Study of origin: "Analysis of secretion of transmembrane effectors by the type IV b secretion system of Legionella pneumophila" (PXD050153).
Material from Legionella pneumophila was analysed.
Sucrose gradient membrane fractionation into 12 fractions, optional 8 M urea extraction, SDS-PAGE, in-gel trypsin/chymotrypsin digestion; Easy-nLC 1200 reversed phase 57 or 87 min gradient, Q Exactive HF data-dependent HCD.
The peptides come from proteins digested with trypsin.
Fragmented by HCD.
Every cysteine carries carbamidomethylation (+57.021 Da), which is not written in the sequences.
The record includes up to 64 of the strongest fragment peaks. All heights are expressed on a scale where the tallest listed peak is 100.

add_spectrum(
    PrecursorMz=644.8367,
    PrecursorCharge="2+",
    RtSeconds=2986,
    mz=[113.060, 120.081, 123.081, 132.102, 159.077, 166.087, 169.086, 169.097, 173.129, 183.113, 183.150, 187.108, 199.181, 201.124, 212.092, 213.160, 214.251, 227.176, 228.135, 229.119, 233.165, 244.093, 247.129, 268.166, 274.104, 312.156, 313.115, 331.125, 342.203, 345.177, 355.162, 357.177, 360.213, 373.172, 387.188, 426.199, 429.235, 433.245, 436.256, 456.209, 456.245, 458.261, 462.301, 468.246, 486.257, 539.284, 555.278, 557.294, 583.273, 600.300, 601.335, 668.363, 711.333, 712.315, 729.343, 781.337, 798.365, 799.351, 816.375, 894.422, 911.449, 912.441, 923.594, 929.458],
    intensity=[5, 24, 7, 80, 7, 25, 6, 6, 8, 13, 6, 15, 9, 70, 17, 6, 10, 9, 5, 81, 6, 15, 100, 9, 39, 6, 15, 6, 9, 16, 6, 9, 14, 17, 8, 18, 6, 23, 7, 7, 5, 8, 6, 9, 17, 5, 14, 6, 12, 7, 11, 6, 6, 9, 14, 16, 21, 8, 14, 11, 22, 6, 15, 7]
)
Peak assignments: 132.102: y1; 159.077: b2; 173.129: int(SI-CO); 183.113: int(SI-H2O); 199.181: int(IL-CO); 201.124: int(SI); 213.160: int(VL); 227.176: int(IL); 228.135: int(LN); 229.119: y2-H2O; 244.093: int(NE); 247.129: y2; 274.104: b3; 313.115: int(NES-H2O); 331.125: int(NES); 342.203: y3-H2O; 345.177: a4; 355.162: b4-H2O; 357.177: int(LNE); 360.213: y3; 373.172: b4; 429.235: int(SILD); 456.245: int(VLNE); 458.261: a5; 468.246: b5-H2O; 486.257: b5; 583.273: b6-NH3; 600.300: b6; 711.333: b7-H2O; 712.315: b7-NH3; 729.343: b7; 798.365: b8-H2O; 799.351: b8-NH3; 816.375: b8; 911.449: b9-H2O; 912.441: b9-NH3; 929.458: b9
Proposed sequence: TGDVLNESILDL
Match confidence: 0.99
Next best: none found
Modifications: none
Monoisotopic mass: 1287.6558 Da
Bond coverage: 10 of 11
Measured neutral mass: 1287.659 Da